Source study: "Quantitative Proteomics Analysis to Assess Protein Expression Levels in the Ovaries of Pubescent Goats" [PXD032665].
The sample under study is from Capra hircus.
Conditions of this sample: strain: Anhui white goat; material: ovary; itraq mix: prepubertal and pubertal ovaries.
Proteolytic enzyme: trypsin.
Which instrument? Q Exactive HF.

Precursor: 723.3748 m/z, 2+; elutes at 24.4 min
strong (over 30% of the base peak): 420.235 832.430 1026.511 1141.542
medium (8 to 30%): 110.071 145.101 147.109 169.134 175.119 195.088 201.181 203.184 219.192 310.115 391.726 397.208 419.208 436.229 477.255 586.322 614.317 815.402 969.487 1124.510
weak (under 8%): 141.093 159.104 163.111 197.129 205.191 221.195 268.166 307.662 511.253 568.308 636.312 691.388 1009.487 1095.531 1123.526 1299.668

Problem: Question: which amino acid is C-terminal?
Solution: It is arginine (R).

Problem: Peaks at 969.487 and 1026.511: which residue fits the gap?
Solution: The gap amounts to 57.024; the matching residue is glycine (G) at residue mass 57.021.

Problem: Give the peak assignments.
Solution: y1 (175.119); y3 (436.229); y5 (636.312); y7 (832.430); y8 (969.487); y9 (1026.511); b1 (420.235); b2 (477.255); b3 (614.317); y3-NH3 (419.208); y7-NH3 (815.402); y9-NH3 (1009.487); b5-NH3 2+ (397.208); a3 (586.322); int. PV-CO (169.134); int. GH (195.088); int. PV (197.129); int. PVA (268.166); int. PVAEN (511.253); H immonium (110.071)

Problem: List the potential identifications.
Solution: (+304.21)-N(+0.98)GHPVAENFR (secure)

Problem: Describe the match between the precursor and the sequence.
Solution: Against the calculated m/z of 723.3756, the error is -1.1 ppm.

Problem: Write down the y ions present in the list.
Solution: y1, y3, y5, y7, y8 and y9.